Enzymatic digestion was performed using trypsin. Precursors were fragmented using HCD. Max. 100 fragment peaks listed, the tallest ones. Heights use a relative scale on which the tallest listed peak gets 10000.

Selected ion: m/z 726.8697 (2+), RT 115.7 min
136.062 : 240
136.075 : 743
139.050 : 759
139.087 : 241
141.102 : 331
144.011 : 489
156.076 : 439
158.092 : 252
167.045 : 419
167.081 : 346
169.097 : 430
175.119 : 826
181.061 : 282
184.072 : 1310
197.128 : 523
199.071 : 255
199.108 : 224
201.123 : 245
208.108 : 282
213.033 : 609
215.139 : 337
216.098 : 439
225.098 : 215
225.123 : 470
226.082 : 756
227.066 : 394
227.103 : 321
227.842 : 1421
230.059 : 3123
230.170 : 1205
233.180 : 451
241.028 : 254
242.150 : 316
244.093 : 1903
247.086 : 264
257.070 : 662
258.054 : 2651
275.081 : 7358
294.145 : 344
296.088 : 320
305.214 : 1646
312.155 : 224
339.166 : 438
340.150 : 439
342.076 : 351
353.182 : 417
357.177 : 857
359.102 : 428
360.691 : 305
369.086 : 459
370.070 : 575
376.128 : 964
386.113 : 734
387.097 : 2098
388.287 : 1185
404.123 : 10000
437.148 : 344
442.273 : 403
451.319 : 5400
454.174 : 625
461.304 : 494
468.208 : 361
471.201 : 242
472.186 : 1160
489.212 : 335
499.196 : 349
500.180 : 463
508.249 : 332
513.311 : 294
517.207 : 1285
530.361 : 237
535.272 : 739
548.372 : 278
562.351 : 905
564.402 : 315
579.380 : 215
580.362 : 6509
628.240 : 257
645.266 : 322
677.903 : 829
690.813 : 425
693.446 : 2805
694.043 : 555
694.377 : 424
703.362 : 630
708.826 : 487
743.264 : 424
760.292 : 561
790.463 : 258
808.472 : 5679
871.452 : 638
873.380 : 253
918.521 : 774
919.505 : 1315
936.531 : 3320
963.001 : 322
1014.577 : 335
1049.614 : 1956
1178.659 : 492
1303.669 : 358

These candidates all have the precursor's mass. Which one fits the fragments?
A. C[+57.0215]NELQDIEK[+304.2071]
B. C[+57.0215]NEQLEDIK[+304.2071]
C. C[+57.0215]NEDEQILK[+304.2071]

Selected: A, C[+57.0215]NELQDIEK[+304.2071].

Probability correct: 99%
Peak identities:
m/z 216.098: int NE-CO
m/z 226.082: int NE-H2O
m/z 242.150: int LQ
m/z 244.093: int NE
m/z 247.086: a2
m/z 257.070: b2-H2O
m/z 258.054: b2-NH3
m/z 275.081: b2
m/z 305.214: intact tag
m/z 339.166: int NEL-H2O
m/z 357.177: int NEL
m/z 376.128: a3
m/z 386.113: b3-H2O
m/z 387.097: b3-NH3
m/z 404.123: b3
m/z 451.319: y1
m/z 489.212: a4
m/z 499.196: b4-H2O
m/z 500.180: b4-NH3
m/z 517.207: b4
m/z 562.351: y2-H2O
m/z 580.362: y2
m/z 628.240: b5-NH3
m/z 645.266: b5
m/z 693.446: y3
m/z 743.264: b6-NH3
m/z 760.292: b6
m/z 790.463: y4-H2O
m/z 808.472: y4
m/z 873.380: b7
m/z 918.521: y5-H2O
m/z 919.505: y5-NH3
m/z 936.531: y5
m/z 1049.614: y6
m/z 1178.659: y7